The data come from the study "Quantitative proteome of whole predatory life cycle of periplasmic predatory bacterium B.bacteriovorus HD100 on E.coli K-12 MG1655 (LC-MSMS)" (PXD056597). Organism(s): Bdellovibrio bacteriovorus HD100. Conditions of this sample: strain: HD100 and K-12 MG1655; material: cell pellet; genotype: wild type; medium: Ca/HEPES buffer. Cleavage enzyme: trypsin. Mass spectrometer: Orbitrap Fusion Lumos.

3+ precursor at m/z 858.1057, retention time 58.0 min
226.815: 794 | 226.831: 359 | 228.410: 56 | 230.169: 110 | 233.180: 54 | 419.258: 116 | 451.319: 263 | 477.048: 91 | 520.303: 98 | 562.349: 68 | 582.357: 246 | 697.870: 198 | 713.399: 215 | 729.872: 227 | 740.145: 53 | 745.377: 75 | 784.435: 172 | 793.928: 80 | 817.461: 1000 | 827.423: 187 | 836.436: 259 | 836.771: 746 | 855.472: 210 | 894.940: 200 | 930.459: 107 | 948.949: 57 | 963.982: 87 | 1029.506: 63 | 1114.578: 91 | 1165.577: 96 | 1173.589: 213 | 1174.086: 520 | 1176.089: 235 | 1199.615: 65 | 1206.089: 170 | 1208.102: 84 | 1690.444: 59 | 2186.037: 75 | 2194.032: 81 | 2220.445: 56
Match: (+304.21)-NEM(+15.99)SK(+304.21)EDMQAAMMK(+304.21), 0.99
Formula: C88[13C]21H185N21[15N]6O34S4
Monoisotopic mass: 2571.2987 Da
Cleavages seen: 7 of 13
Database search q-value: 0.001
Protein match: Peptidyl-prolyl cis-trans isomerase (fkpA, Q6MK44)
Residues: 69-82
Protein's organism: Bdellovibrio bacteriovorus
Ions assigned:
226.815: 794 <n/a> | 226.831: 359 <n/a> | 228.410: 56 <n/a> | 230.169: 110 <n/a> | 233.180: 54 <n/a> | 419.258: 116 <b1> | 451.319: 263 <y1> | 477.048: 91 <n/a> | 520.303: 98 <a2> | 562.349: 68 <n/a> | 582.357: 246 <y2> | 697.870: 198 <n/a> | 713.399: 215 <y3> | 729.872: 227 <b7++> | 740.145: 53 <n/a> | 745.377: 75 <n/a> | 784.435: 172 <y4> | 793.928: 80 <n/a> | 817.461: 1000 <n/a> | 827.423: 187 <n/a> | 836.436: 259 <n/a> | 836.771: 746 <p-CH4SO+++> | 855.472: 210 <y5> | 894.940: 200 <b10++> | 930.459: 107 <b11++> | 948.949: 57 <n/a> | 963.982: 87 <n/a> | 1029.506: 63 <n/a> | 1114.578: 91 <y7> | 1165.577: 96 <n/a> | 1173.589: 213 <n/a> | 1174.086: 520 <n/a> | 1176.089: 235 <n/a> | 1199.615: 65 <n/a> | 1206.089: 170 <n/a> | 1208.102: 84 <n/a> | 1690.444: 59 <n/a> | 2186.037: 75 <n/a> | 2194.032: 81 <n/a> | 2220.445: 56 <n/a>